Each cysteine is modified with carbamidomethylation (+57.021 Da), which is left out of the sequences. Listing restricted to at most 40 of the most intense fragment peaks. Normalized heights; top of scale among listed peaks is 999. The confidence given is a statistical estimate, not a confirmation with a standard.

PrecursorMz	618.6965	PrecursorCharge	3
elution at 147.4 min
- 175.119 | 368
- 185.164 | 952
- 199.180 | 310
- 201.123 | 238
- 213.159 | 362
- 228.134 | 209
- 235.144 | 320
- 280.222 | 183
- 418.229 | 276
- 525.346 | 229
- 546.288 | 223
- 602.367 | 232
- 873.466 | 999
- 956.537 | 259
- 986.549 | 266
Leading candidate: IVAALGPFVLDLVQAAEK
Posterior probability: 90%
Modified residues: none; Mass error: +0.8 ppm; Cleavages seen: 5 of 17; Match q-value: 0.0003; Protein match: Acyl-CoA thioesterase, putative (SPO0435, Q5LWA7); Location: 194-211; Protein's organism: Ruegeria pomeroyi; Precursor neutral mass: 1853.068 Da
What each peak is:
185.164	a2
213.159	b2
228.134	int. VQ
418.229	y4
546.288	y5
873.466	y8
986.549	y9

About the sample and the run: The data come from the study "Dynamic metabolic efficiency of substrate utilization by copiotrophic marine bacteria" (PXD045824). Species in the dataset: Alteromonas macleodii and Ruegeria pomeroyi DSS-3. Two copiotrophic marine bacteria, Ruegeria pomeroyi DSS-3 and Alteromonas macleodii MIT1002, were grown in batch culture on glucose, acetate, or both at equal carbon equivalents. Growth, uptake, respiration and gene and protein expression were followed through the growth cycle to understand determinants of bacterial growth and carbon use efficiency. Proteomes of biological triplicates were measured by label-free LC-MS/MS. Sample conditions: strain: DSS-3; material: cells; medium: acetate. The peptides come from proteins digested with trypsin. Data acquired on Orbitrap Fusion.